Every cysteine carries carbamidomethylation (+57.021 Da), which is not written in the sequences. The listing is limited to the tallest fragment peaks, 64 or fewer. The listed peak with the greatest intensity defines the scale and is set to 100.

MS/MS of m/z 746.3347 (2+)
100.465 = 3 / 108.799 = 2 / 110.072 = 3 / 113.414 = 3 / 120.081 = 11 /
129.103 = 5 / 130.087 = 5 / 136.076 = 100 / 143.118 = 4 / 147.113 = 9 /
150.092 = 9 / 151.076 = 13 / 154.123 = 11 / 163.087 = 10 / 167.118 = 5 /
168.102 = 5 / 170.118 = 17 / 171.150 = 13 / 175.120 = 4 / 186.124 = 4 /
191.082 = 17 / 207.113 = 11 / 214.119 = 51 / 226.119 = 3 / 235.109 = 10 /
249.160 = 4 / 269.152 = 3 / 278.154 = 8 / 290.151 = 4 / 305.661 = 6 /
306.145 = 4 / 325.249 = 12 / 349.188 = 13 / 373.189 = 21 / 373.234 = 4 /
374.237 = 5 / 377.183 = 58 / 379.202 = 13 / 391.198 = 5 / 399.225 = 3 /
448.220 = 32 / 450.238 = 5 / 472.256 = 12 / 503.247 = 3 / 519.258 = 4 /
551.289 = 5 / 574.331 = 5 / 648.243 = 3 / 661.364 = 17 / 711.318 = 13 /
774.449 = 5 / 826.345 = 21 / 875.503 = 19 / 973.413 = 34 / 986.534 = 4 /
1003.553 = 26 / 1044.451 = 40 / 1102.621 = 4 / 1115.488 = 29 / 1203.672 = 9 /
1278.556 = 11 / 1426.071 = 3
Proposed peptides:
1. [Carbamyl]-GLYAAFDCTATMK (85%)
Formula: C64H98N16O21S2 | Monoisotopic mass: 1490.6534 Da | Explained intensity: 63% | Measured neutral mass: 1490.655 Da
Peak identities: y1 = 147.113; y2 = 278.154; y3 = 379.202; y4 = 450.238; y5 = 551.289; y6 = 711.318; y7 = 826.345; y8 = 973.413; y9 = 1044.451; y10 = 1115.488; y11 = 1278.556; b2 = 214.119; b3 = 377.183; b4 = 448.220; b5 = 519.258; y1-H2O = 129.103; y1-NH3 = 130.087; a2 = 186.124; a3 = 349.188; int. YA-CO = 207.113; int. YA = 235.109; int. AAF = 290.151; int. YAA = 306.145; imm. F = 120.081; imm. Y = 136.076

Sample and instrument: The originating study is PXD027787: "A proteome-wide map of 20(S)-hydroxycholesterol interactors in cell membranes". Taxon: Mus musculus. Sample conditions: strain: NIH3T3; material: cell lysate; extract: biotinylated 20(S)-hydroxycholesterol probe pulldown. Proteolytic enzyme: trypsin. The spectra were recorded with HCD fragmentation.